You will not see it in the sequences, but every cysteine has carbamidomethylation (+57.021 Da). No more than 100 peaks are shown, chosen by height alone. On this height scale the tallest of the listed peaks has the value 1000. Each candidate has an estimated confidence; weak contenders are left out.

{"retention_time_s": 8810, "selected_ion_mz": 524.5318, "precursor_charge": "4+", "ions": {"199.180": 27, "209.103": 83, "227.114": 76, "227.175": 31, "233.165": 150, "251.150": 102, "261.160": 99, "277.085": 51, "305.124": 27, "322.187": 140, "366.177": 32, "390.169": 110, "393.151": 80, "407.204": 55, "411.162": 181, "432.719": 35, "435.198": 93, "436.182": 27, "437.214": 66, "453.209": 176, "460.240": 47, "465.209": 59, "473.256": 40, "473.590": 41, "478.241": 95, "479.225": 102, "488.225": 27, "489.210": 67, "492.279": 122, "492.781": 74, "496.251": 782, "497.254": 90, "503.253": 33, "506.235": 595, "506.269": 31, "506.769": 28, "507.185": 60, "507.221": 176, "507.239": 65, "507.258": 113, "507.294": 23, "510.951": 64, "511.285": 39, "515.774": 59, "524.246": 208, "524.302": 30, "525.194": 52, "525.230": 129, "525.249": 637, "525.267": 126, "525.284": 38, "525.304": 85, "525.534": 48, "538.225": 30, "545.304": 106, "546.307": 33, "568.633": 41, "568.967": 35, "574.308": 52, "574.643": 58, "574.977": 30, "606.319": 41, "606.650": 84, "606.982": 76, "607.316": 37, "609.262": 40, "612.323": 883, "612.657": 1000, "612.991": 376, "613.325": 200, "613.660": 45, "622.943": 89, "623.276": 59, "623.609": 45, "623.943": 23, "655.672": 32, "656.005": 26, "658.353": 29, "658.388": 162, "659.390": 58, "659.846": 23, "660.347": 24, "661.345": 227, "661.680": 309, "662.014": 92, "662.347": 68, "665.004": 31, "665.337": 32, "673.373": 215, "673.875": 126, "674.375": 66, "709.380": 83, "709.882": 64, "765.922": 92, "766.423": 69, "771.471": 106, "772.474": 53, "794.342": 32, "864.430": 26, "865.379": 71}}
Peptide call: LFNW(kyn)IVDHVNQALHSAVK [fairly high]
Chemical formula: C96H147N27O26
Mass error: -1.4 ppm
Explained intensity: 37%
From protein: Unconventional myosin-Va (Myo5a, Q99104)
Position in protein: 411-428
Measured neutral mass: 2094.098 Da
Identified fragments: a2 at 233.17, b2 at 261.16, internal ALH at 322.19, y13(3+) at 473.26, y13(3+) M+1 at 473.59, y14(3+) at 510.95, y14(3+) M+1 at 511.29, y15(3+) at 574.31, y15(3+) M+1 at 574.64, y15(3+) M+2 at 574.98, y16(3+) at 612.32, y16(3+) M+1 at 612.66, y16(3+) M+2 at 612.99, y16(3+) M+3 at 613.33, y12(2+) at 659.85, b5-H2O at 660.35, y17(3+) at 661.35, y17(3+) M+1 at 661.68, y17(3+) M+2 at 662.01, y17(3+) M+3 at 662.35, y13(2+) at 709.38, y13(2+) M+1 at 709.88, y14(2+) at 765.92, y14(2+) M+1 at 766.42

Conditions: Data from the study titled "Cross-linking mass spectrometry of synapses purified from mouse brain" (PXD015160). The sample material stems from Mus musculus. Sample conditions: material: hippocampal synaptosomes; treatment: DSSO cross-linking. Protein cleavage by trypsin. Fragmentation by CID; spectra measured on LTQ Orbitrap.